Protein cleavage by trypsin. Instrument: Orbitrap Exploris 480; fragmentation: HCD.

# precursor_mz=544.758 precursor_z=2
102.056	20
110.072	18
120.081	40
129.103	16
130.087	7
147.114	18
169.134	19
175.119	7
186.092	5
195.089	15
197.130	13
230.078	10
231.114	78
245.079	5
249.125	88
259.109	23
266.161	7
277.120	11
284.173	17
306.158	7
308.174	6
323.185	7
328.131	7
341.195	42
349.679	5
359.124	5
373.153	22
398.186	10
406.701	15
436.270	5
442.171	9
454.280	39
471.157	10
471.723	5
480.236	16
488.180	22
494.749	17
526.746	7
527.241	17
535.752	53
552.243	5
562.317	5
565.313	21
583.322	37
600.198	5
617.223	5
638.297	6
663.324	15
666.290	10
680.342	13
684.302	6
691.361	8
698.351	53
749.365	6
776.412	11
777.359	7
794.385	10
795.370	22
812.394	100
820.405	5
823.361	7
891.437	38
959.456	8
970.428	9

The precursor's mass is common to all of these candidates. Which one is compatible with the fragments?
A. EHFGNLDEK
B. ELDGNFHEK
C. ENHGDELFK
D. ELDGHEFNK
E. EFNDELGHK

(E)

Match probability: 0.99
Peak assignments:
147.114  y1
284.173  y2
341.195  y3
454.280  y4
583.322  y5
698.351  y6
349.679  y6^2+
812.394  y7
406.701  y7^2+
959.456  y8
480.236  y8^2+
277.120  b2
129.103  y1-H2O
130.087  y1-NH3
266.161  y2-H2O
323.185  y3-H2O
436.270  y4-H2O
565.313  y5-H2O
680.342  y6-H2O
794.385  y7-H2O
795.370  y7-NH3
398.186  y7-NH3^2+
471.723  y8-NH3^2+
259.109  b2-H2O
373.153  b3-H2O
488.180  b4-H2O
617.223  b5-H2O
102.056  a1
249.125  a2
535.752  precursor-H2O^2+
195.089  int(GH)
230.078  int(ND)
245.079  int(DE)
308.174  int(LGH)
359.124  int(NDE)
110.072  immonium H
120.081  immonium F